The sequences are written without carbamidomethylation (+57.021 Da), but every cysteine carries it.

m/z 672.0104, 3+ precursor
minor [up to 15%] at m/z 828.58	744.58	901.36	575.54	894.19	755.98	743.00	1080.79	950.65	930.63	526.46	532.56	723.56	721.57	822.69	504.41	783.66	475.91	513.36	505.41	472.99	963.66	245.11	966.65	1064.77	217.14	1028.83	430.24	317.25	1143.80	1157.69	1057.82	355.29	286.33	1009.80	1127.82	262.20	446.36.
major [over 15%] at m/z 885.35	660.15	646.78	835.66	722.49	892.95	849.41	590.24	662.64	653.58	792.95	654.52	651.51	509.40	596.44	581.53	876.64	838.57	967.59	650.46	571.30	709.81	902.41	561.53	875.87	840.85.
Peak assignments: y(4) = 504.41, y(5) = 651.51, y(6) = 722.49, y(7) = 835.66, y(8) = 963.66, y(9) = 1064.77, y(12)^2 = 709.81, y(13)^2 = 792.95, y(14)^2 = 849.41, y(15)^2 = 885.35, b(4) = 317.25, b(5) = 430.24, b(6) = 596.44, b(8) = 822.69, b(9)^2 = 475.91, b(10)^2 = 526.46, b(11)^2 = 590.24, b(12)^2 = 646.78, b(14)^2 = 755.98, b(17)^2 = 930.63, b(11)-18^2 = 581.53, b(9) or y(16)^2 = 950.65, y(6)+i = 723.56
ID: GGMALR[Label:13C(6)15N(4)]PEQTQLAFDYAK[Label:13C(6)15N(2)] (confident, 99%)
Molecular formula: C76[13C]12H138N18[15N]6O27S
Calculated monoisotopic mass: 2013.0109 Da
Cleavages seen: 12 of 17
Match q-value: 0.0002
Organism: Staphylococcus aureus
Precursor neutral mass: 2013.009 Da
Order taken from the database: G1-M3, P7-E8, D15-A17

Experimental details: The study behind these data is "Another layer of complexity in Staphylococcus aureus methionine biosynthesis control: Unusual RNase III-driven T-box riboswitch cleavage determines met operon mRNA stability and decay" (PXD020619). Source organism: Staphylococcus aureus subsp. aureus str. Newman. Recorded for this sample: strain: Newman; material: cells; medium: chemically defined medium without methionine; treatment: methionine addition after methionine deprivation; dose: 10 mM methionine. The protein sample was treated with trypsin for digestion. Low-resolution MS/MS; allow 0.5 m/z on fragment masses.